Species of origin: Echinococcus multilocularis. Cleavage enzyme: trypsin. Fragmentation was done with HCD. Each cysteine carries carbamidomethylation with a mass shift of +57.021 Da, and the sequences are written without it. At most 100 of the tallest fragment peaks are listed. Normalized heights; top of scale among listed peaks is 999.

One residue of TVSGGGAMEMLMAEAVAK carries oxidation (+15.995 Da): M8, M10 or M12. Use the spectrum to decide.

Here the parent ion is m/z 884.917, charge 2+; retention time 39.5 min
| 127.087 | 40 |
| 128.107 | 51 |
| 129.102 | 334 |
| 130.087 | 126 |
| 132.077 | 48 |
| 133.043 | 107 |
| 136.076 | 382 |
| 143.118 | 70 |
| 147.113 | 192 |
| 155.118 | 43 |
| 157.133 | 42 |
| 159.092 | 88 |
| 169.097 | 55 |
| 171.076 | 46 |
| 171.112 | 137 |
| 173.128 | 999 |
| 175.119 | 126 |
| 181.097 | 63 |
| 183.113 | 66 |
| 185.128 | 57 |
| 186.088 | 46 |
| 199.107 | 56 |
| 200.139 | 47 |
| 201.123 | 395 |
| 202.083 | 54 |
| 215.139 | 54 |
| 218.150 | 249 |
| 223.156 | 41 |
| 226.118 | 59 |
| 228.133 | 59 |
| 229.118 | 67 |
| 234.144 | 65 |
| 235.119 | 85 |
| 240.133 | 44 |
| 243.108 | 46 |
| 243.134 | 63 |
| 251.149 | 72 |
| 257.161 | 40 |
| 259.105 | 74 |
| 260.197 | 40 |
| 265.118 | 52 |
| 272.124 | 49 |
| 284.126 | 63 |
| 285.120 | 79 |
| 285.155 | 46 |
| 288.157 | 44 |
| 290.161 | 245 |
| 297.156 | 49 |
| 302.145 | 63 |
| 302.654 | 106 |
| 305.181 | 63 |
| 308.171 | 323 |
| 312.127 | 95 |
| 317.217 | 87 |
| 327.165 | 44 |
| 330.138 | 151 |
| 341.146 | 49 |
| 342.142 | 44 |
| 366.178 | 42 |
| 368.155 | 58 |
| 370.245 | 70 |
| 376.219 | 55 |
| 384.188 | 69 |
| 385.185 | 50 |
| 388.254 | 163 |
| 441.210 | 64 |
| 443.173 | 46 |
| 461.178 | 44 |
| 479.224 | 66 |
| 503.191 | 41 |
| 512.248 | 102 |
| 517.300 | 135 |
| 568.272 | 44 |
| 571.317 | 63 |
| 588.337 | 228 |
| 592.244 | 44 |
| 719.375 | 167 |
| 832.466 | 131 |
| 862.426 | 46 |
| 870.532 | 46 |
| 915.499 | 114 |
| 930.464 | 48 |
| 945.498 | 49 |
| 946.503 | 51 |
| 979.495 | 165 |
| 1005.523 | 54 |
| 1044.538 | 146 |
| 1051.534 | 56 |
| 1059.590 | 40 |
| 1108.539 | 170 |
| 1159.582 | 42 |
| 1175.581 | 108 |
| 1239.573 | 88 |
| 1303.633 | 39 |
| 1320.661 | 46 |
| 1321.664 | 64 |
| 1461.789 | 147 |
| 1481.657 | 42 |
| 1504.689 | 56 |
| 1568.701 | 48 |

Result: site M10, TVSGGGAMEM[+15.9949]LMAEAVAK. The evidence from y9 at 979.495 and y10 at 1108.539 fits M10 and not M8. Placement on M10 fits y7 at 719.375 and y8 at 832.466; placement on M12 does not.

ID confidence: 0.99
Peaks accounted for: 147.113 y1; 218.150 y2; 317.217 y3; 388.254 y4; 517.300 y5; 588.337 y6; 719.375 y7; 832.466 y8; 979.495 y9; 1108.539 y10; 1239.573 y11; 1481.657 y15; 1568.701 y16; 201.123 b2; 288.157 b3; 129.102 y1-H2O; 130.087 y1-NH3; 200.139 y2-H2O; 370.245 y4-H2O; 571.317 y6-NH3; 915.499 y9-CH4SO; 1044.538 y10-CH4SO; 1175.581 y11-CH4SO; 1303.633 y13-CH4SO; 183.113 b2-H2O; 327.165 b4-H2O; 384.188 b5-H2O; 441.210 b6-H2O; 512.248 b7-H2O; 173.128 a2; 186.088 internal GGA; 202.083 internal SGG; 243.108 internal GGGA; 259.105 internal SGGG; 272.124 internal AEA
Apparently also in the isolation window: GLHPTVISEAFQLAASK [z=2] - 171.112 b2; 234.144 y2; 305.181 y3; 308.171 b3; 376.219 y4; 1051.534 y10; 1461.789 y14